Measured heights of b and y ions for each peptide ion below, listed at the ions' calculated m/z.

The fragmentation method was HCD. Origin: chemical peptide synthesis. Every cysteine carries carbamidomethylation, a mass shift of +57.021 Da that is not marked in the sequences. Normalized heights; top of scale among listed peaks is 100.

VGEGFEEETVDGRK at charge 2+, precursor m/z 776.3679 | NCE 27
<pre>
147.113  9 "y1"
157.097  17 "b2"
286.140  22 "b3"
343.161  13 "b4"
360.235  72 "y3"
475.262  36 "y4"
490.230  8 "b5"
574.331  18 "y5"
605.291  24 "y10^2+"
619.272  13 "b6"
633.802  59 "y11^2+"
675.378  50 "y6"
698.323  58 "y12^2+"
726.834  100 "y13^2+"
748.315  9 "b7"
804.421  52 "y7"
877.357  10 "b8"
933.464  65 "y8"
1062.506  69 "y9"
1192.500  21 "b11"
1209.575  19 "y10"
1266.596  32 "y11"
1395.639  8 "y12"
</pre>

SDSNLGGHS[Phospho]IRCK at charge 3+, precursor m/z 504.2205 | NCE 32
<pre>
147.113  12 "y1"
203.066  100 "b2"
288.668  6 "y4^2+"
290.098  13 "b3"
307.143  11 "y2"
404.141  8 "b4"
440.697  4 "y6^2+"
463.245  19 "y3"
469.207  10 "y7^2+"
497.718  44 "y8^2+"
517.225  7 "b5"
554.260  33 "y9^2+"
574.247  3 "b6"
576.329  17 "y4"
611.282  18 "y10^2+"
654.798  59 "y11^2+"
712.311  9 "y12^2+"
743.327  9 "y5"
994.429  9 "y8"
</pre>

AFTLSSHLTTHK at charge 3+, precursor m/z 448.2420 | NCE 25
<pre>
147.113  3 "y1"
219.113  16 "b2"
284.172  1 "y2"
320.160  3 "b3"
368.709  2 "y6^2+"
385.219  2 "y3"
412.225  3 "y7^2+"
455.741  21 "y8^2+"
486.267  5 "y4"
512.283  21 "y9^2+"
562.807  100 "y10^2+"
598.807  2 "b11^2+"
599.351  4 "y5"
636.341  12 "y11^2+"
736.410  2 "y6"
823.442  3 "y7"
910.474  9 "y8"
</pre>

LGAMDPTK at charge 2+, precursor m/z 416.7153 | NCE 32
<pre>
147.113  16 "y1"
171.113  34 "b2"
242.150  8 "b3"
248.160  13 "y2"
345.213  100 "y3"
460.240  15 "y4"
591.281  15 "y5"
662.318  22 "y6"
719.339  95 "y7"
</pre>

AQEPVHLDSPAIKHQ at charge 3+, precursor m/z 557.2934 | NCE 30
<pre>
147.076  35 "y1"
200.103  79 "b2"
284.135  40 "y2"
329.146  20 "b3"
331.666  4 "b6^2+"
347.206  19 "y6^2+"
390.722  19 "y7^2+"
412.230  14 "y3"
504.777  4 "y9^2+"
525.314  9 "y4"
573.307  38 "y10^2+"
596.352  9 "y5"
622.841  7 "y11^2+"
671.367  100 "y12^2+"
693.404  20 "y6"
735.889  75 "y13^2+"
762.402  12 "b14^2+"
780.436  16 "y7"
890.437  6 "b8"
895.463  16 "y8"
977.469  6 "b9"
1008.547  12 "y9"
1145.606  4 "y10"
</pre>

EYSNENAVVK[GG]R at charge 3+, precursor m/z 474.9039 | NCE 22
<pre>
175.119  7 "y1"
209.132  2 "y2^2+"
258.666  16 "y3^2+"
293.113  4 "b2"
308.200  20 "y4^2+"
343.719  6 "y5^2+"
400.741  8 "y6^2+"
417.257  27 "y2"
465.262  12 "y7^2+"
494.188  1 "b4"
516.325  100 "y3"
522.283  22 "y8^2+"
565.799  64 "y9^2+"
615.394  38 "y4"
623.231  5 "b5"
647.331  3 "y10^2+"
686.431  12 "y5"
737.274  8 "b6"
800.474  8 "y6"
808.311  13 "b7"
907.379  1 "b8"
929.516  2 "y7"
</pre>

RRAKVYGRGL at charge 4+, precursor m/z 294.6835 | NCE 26
<pre>
132.102  3 "y1"
157.108  4 "b2^2+"
171.452  2 "b4^3+"
189.123  4 "y2"
192.627  4 "b3^2+"
204.475  2 "b5^3+"
256.674  46 "b4^2+"
258.829  1 "b6^3+"
306.209  8 "b5^2+"
329.870  8 "b8^3+"
345.224  7 "y3"
348.877  3 "b9^3+"
384.247  2 "b3"
402.246  100 "y4"
416.251  2 "b7^2+"
512.342  3 "b4"
565.309  42 "y5"
664.378  2 "y6"
</pre>

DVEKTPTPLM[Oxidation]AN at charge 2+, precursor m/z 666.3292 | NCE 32
<pre>
133.061  66 "y1"
204.098  35 "y2"
215.103  97 "b2"
344.145  33 "b3"
351.133  53 "y3"
386.198  3 "b7^2+"
434.724  33 "b8^2+"
464.217  5 "y4"
472.240  33 "b4"
491.266  13 "b9^2+"
561.270  100 "y5"
564.784  9 "b10^2+"
573.288  82 "b5"
600.302  3 "b11^2+"
662.318  6 "y6"
670.341  11 "b6"
759.371  26 "y7"
771.388  88 "b7"
860.418  15 "y8"
981.525  40 "b9"
988.513  22 "y9"
1117.556  24 "y10"
1128.561  7 "b10"
</pre>

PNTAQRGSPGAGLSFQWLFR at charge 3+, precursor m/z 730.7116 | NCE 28
<pre>
175.119  33 "y1"
212.103  28 "b2"
313.151  12 "b3"
322.187  23 "y2"
375.208  5 "y5^2+"
384.188  5 "b4"
406.704  4 "b8^2+"
435.271  8 "y3"
483.741  6 "b10^2+"
519.260  22 "b11^2+"
547.771  52 "b12^2+"
548.801  17 "y8^2+"
604.313  31 "b13^2+"
621.351  41 "y4"
647.829  33 "b14^2+"
668.347  6 "b6"
689.867  23 "y12^2+"
721.363  18 "b15^2+"
725.369  72 "b7"
749.409  37 "y5"
785.392  23 "b16^2+"
812.401  32 "b8"
878.432  19 "b17^2+"
896.478  39 "y6"
903.974  20 "y16^2+"
939.492  32 "y17^2+"
983.510  100 "y7"
990.016  83 "y18^2+"
1037.512  20 "b11"
1047.037  54 "y19^2+"
1094.534  19 "b12"
1096.594  16 "y8"
1153.615  31 "y9"
</pre>

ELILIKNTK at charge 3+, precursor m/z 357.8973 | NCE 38
<pre>
147.113  42 "y1"
248.160  36 "y2"
302.195  6 "y5^2+"
358.737  9 "y6^2+"
362.203  100 "y3"
415.279  2 "y7^2+"
490.298  94 "y4"
582.386  2 "b5"
603.382  51 "y5"
716.466  14 "y6"
</pre>

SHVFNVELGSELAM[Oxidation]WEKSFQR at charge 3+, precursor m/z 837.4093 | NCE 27
<pre>
175.119  9 "y1"
225.098  100 "b2"
324.167  63 "b3"
471.235  11 "b4"
537.278  9 "y4"
564.269  3 "y8^2+"
585.278  9 "b5"
600.288  3 "b11^2+"
656.329  6 "y10^2+"
656.830  6 "b12^2+"
665.373  9 "y5"
684.346  14 "b6"
764.367  9 "y12^2+"
792.877  14 "y13^2+"
794.416  9 "y6"
813.389  9 "b7"
849.419  11 "y14^2+"
913.941  26 "y15^2+"
926.473  3 "b8"
963.475  11 "y16^2+"
980.495  9 "y7"
1020.496  23 "y17^2+"
1094.031  63 "y18^2+"
1127.530  3 "y8"
1143.565  63 "y19^2+"
1198.567  6 "y9"
1199.569  6 "b11"
1584.748  3 "y13"
</pre>

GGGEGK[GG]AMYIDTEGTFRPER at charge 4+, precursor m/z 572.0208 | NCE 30
<pre>
115.050  3 "b2"
172.072  2 "b3"
175.119  5 "y1"
301.114  1 "b4"
401.214  3 "y3"
401.679  1 "b8^2+"
431.730  11 "y7^2+"
483.211  2 "b9^2+"
496.251  5 "y8^2+"
546.775  38 "y9^2+"
600.274  5 "b6"
604.289  100 "y10^2+"
643.316  2 "y15^3+"
660.831  60 "y11^2+"
662.323  4 "y16^3+"
671.311  9 "b7"
724.344  1 "y18^3+"
742.362  38 "y12^2+"
743.352  11 "y19^3+"
802.351  13 "b8"
807.883  10 "y13^2+"
843.401  11 "y14^2+"
965.415  12 "b9"
</pre>